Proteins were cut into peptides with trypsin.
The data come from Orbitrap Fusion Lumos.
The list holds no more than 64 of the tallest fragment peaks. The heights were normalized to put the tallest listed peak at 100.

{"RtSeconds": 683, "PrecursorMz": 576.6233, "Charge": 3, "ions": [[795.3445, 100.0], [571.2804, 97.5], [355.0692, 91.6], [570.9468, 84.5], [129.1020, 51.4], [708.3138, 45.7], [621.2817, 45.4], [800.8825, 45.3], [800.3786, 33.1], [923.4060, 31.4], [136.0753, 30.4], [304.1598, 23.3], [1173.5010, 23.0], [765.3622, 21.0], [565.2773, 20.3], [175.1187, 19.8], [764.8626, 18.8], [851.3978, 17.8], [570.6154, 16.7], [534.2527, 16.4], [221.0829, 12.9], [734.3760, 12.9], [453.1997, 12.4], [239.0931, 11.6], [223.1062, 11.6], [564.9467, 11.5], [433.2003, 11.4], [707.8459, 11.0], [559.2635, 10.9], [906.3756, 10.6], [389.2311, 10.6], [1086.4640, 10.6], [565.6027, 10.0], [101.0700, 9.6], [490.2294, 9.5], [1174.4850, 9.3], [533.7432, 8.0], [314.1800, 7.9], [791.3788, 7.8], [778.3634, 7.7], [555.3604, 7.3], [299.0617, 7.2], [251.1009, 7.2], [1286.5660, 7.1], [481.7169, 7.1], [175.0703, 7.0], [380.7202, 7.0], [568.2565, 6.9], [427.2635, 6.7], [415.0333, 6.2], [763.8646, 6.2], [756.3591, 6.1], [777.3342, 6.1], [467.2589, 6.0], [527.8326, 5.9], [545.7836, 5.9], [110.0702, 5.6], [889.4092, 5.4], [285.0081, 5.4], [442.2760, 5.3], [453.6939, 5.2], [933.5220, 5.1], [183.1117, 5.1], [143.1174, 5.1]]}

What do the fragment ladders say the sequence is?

A precursor at m/z 576.6233 with charge 3+ means a neutral mass of 1726.848 Da.

The y ions, taken from the C-terminus, build up from water plus a proton (19.018):
y1 175.1187: +156.1009 = R
y2 304.1598: +129.0411 = E
y3 433.2003: +129.0405 = E
y4 534.2527: +101.0524 = T
y5 621.2817: +87.0290 = S
y6 708.3138: +87.0321 = S
y7 795.3445: +87.0307 = S
y8 923.4060: +128.0615 = Q
y9 1086.4640: +163.0580 = Y
y10 1173.5010: +87.0370 = S
y11 1286.5660: +113.0650 = L/I
Interval from the last y ion to the full peptide (MH+): 441.29 = an open gap

Here is the b series, read from the N-terminus and starting from a proton (1.007):
b 314.1800: +313.1727 = an open gap
b 442.2760: +128.0960 = K
b 555.3604: +113.0844 = L/I
b 933.5220: +378.1616 = an open gap

Reading, N- to C-terminus: <313.1727>KLSYQSSSTEER (unresolved stretches are given as masses). Leu and Ile weigh the same, so both are written L.

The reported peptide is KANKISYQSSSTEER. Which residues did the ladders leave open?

- KAN: calculated 313.175, observed 313.1727
The whole peptide comes to 1726.849 Da, against 1726.848 measured.

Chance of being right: 0.99
Fragment assignments:
101.0700  imm Q
136.0753  imm Y
175.0703  int(SS)
175.1187  y(1)
183.1117  b(2)-NH3
223.1062  int(SY-CO)
251.1009  int(SY)
304.1598  y(2)
314.1800  b(3)
427.2635  int(ANKI)
433.2003  y(3)
442.2760  b(4)
453.1997  y(8)-H2O++
453.6939  y(8)-NH3++
467.2589  b(8)++
534.2527  y(4)
545.7836  b(10)-NH3++
555.3604  b(5)
570.6154  parent-H2O+++
570.9468  parent-NH3+++
571.2804  parent-NH3+++ iso1
621.2817  y(5)
707.8459  y(12)++
708.3138  y(6)
756.3591  y(13)-NH3++
764.8626  y(13)++
765.3622  y(13)++ iso1
777.3342  y(7)-H2O
791.3788  y(14)-H2O++
795.3445  y(7)
800.3786  y(14)++
800.8825  y(14)++ iso1
906.3756  y(8)-NH3
923.4060  y(8)
933.5220  b(8)
1086.4640  y(9)
1173.5010  y(10)
1286.5660  y(11)